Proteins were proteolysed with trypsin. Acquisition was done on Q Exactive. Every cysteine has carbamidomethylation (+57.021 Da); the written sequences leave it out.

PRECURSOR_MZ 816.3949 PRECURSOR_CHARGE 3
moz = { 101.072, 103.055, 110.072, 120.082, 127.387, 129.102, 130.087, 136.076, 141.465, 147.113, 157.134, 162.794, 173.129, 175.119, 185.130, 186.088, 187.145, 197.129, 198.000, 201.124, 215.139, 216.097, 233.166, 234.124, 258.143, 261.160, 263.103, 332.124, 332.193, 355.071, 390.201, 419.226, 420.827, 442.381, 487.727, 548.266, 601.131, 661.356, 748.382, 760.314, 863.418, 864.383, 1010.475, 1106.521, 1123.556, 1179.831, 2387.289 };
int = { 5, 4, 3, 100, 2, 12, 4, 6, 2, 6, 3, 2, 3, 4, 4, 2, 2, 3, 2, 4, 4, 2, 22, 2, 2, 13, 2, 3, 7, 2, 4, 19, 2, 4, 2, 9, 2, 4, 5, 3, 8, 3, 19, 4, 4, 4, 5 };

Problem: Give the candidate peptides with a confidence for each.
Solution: FIEEDGSITNFALFDSIESGQK
P(correct): 99%

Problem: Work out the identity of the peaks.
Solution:
- imm. Q, 101.072
- imm. F, 120.082
- y1-H2O, 129.102
- y1-NH3, 130.087
- y1, 147.113
- internal AL-CO, 157.134
- internal SI-CO, 173.129
- internal AL, 185.130
- internal GQ, 186.088
- internal IT-CO, 187.145
- internal IT-H2O, 197.129
- internal SI, 201.124
- internal IT, 215.139
- internal TN, 216.097
- a2, 233.166
- y2-NH3, 258.143
- b2, 261.160
- internal FD, 263.103
- y3, 332.193
- b3, 390.201
- y4, 419.226
- y5, 548.266
- y6, 661.356
- y7, 748.382
- b7-H2O, 760.314
- y8, 863.418
- y9, 1010.475
- b10, 1106.521
- y10, 1123.556

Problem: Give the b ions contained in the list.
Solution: b2, b3 and b10.

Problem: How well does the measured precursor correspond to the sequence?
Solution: Calculated m/z: 816.3919; error: +3.6 ppm.

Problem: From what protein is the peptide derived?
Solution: Uncharacterized protein (FUT82_08440, A0A0B7GVY3, Treponema phagedenis), residues 6 to 27.

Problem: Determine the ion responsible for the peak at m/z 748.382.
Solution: m/z: 748.382 | Ion: y7 | Description: the last 7 residues (SIESGQK), charge 1+